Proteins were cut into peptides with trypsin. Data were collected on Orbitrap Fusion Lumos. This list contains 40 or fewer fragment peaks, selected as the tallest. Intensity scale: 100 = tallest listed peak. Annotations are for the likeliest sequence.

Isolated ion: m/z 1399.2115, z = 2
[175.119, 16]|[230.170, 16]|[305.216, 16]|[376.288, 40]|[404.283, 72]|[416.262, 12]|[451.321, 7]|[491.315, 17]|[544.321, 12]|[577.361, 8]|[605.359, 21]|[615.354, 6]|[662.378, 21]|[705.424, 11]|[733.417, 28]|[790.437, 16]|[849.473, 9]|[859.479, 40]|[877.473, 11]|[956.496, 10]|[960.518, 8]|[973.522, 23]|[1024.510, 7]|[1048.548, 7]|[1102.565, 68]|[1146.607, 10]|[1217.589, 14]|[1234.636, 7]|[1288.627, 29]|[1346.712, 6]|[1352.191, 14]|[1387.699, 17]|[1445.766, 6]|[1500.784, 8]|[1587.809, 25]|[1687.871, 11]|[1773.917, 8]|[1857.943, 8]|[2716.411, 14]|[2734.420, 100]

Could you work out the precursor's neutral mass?
Mass (neutral) 2796.408 Da, computed as (m/z − 1.00728) × 2.

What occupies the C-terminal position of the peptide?
The residue is arginine (R).

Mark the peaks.
y1 +R = 175.12 | y4 +GAL = 416.26 | y5 +Q = 544.32 | y6 +A = 615.35 | y8 +PF = 859.48 | y9 +N = 973.52 | y10 +E = 1102.57 | y11 +D = 1217.59 | y12 +A = 1288.63 | y13 +V = 1387.70 | y14 +L = 1500.78 | y15 +S = 1587.81 | y17 +SV = 1773.92 | b1 +[TMTpro]-V = 404.28 | b2 +S = 491.32 | b3 +N = 605.36 | b4 +G = 662.38 | b5 +A = 733.42 | b6 +G = 790.44 | b7 +S = 877.47 | b8 +M[Oxidation] = 1024.51 | y9-NH3 = 956.50 | b10-CH4SO = 1146.61 | a1 = 376.29 | a3 = 577.36 | a5 = 705.42 | a7 = 849.47 | tag ion = 305.22

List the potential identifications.
1. [TMTpro]-VSNGAGSM[Oxidation]SVSLVADENPFAQGALR [high, 99%]

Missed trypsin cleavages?
There are none.

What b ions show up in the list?
b1, b2, b3, b4, b5, b6, b7 and b8.

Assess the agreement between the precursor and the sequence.
theoretical_mz=1399.2091; error=+1.7 ppm.

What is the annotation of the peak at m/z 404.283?
m/z 404.283: b1, the first residue (V), charge 1+.